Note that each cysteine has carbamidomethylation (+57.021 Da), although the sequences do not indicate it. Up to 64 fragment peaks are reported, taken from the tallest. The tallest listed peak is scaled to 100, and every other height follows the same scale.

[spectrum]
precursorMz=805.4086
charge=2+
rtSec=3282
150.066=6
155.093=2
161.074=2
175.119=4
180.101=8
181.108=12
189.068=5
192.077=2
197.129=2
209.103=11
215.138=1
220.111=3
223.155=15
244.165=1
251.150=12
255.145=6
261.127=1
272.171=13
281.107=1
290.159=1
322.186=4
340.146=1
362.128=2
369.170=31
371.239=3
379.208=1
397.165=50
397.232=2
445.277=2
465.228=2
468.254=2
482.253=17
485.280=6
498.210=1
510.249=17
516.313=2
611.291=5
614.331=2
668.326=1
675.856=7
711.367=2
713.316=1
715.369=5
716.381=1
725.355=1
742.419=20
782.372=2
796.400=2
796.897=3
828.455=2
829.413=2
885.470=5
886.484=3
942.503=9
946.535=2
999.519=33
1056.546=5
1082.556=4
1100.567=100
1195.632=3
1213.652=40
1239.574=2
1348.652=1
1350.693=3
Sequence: GMAHITGGGLTENVPR, confident, 99%
Modified residues: none
Calculated mass: 1608.8042 Da
Error: -1.0 ppm
Matched intensity: 85%
Protein: Phosphoribosylformylglycinamidine cyclo-ligase (purM, Q1LJ92)
Identified fragments:
161.074	a2
175.119	y1
181.108	internal-AH-28
189.068	b2
197.129	internal-VP
209.103	internal-AH
215.138	internal-IT
223.155	internal-HI-28
251.150	internal-HI
255.145	y2-17
272.171	y2
322.186	internal-AHI
369.170	a4
371.239	y3
397.165	b4
468.254	y4-17
482.253	a5
485.280	y4
510.249	b5
611.291	b6
614.331	y5
668.326	b7
675.856	y13^2+
711.367	y14^2+
715.369	y6
782.372	b9
796.400	precursor-18^2+
796.897	precursor-17^2+
828.455	y7
885.470	y8
942.503	y9
999.519	y10
1082.556	y11-18
1100.567	y11
1195.632	y12-18
1213.652	y12
1239.574	b13
1350.693	y13

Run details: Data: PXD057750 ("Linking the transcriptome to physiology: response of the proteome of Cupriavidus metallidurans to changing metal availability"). This one is from Cupriavidus metallidurans CH34. Conditions of this sample: medium: Tris-buffered mineral salt medium with sodium gluconate. Proteolysis was carried out with trypsin. Precursors were fragmented using HCD; instrument: Orbitrap Exploris 480.